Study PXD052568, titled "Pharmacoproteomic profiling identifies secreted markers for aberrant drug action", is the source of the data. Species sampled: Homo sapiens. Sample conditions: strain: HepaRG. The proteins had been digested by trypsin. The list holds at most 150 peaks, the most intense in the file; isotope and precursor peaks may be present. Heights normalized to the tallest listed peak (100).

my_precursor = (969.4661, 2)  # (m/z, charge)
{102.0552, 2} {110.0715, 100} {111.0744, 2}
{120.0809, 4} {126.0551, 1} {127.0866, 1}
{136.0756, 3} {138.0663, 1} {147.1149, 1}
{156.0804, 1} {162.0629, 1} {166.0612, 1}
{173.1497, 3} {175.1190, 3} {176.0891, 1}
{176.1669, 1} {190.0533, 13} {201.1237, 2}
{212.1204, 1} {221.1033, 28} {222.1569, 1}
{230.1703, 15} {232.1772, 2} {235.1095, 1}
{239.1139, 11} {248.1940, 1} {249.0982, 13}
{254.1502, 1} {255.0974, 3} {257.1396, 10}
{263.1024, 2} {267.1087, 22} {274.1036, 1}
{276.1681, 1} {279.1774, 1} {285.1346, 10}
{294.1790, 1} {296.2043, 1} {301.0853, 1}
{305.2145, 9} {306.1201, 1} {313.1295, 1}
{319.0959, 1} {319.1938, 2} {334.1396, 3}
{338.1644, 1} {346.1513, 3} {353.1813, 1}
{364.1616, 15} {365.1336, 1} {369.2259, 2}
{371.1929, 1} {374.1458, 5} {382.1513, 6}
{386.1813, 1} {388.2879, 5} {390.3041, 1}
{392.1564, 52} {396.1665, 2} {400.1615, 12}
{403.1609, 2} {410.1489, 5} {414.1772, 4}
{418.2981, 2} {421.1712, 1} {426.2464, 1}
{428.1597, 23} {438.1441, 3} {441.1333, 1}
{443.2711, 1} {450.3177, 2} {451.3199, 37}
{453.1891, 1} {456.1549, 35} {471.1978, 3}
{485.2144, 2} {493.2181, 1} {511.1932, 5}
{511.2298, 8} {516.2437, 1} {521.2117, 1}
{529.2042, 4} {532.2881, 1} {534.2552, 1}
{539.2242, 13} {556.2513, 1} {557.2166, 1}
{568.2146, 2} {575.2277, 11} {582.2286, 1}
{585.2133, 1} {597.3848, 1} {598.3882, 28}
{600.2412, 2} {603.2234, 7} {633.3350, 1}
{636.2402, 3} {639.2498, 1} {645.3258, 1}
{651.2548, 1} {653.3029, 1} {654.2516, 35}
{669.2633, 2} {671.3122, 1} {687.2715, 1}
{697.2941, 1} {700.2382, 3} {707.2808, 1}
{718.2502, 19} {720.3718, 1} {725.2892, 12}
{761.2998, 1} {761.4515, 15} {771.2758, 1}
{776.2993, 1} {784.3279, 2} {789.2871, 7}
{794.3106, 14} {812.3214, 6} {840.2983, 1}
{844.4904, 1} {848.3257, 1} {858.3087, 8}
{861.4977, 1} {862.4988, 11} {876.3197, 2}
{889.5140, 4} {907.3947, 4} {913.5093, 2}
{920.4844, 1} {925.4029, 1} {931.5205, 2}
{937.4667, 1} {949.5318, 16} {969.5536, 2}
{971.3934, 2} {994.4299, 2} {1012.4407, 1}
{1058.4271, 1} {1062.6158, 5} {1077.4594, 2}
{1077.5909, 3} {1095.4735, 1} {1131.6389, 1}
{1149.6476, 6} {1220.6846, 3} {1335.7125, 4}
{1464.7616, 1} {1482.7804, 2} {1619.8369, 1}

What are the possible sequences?
(+42.01)-M(+15.99)EHFDASLSTYFK(+304.21), confident, 99%

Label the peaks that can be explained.
imm E 102.0552; imm H 110.0715; imm H M+1 111.0744; imm F 120.0809; imm Y 136.0756; b1 190.0533; int. SL 201.1237; int. FD-CO 235.1095; int. EH-CO 239.1139; int. EH-H2O 249.0982; b2-CH4SO 255.0974; int. HF-CO 257.1396; int. FD 263.1024; int. EH 267.1087; int. DAS 274.1036; int. HF 285.1346; b2-H2O 301.0853; cleaved tag 305.2145; b2 319.0959; int. FDA 334.1396; b3-CH4SO 392.1564; int. EHF-H2O 396.1665; int. HFD 400.1615; int. EHF 414.1772; int. FDAS 421.1712; a3 428.1597; b3-H2O 438.1441; y1 451.3199; b3 456.1549; int. HFDA 471.1978; int. EHFD 529.2042; b4-CH4SO 539.2242; a4 575.2277; b4-H2O 585.2133; y2 598.3882; b4 603.2234; b5-CH4SO 654.2516; b5-H2O 700.2382; b5 718.2502; b6-CH4SO 725.2892; y3 761.4515; b6-H2O 771.2758; b6 789.2871; b7-CH4SO 812.3214; y4-H2O 844.4904; a7 848.3257; b7-H2O 858.3087; y4 862.4988; b7 876.3197; b8-CH4SO 925.4029; y5-H2O 931.5205; precursor-CH4SO++ 937.4667; y5 949.5318; b8-H2O 971.3934; b9-CH4SO 1012.4407; b9-H2O 1058.4271; y6 1062.6158; y7-H2O 1131.6389; y7 1149.6476; y8 1220.6846; y9 1335.7125; y10-H2O 1464.7616; y10 1482.7804; y11 1619.8369

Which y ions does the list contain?
y1, y2, y3, y4, y5, y6, y7, y8, y9, y10 and y11.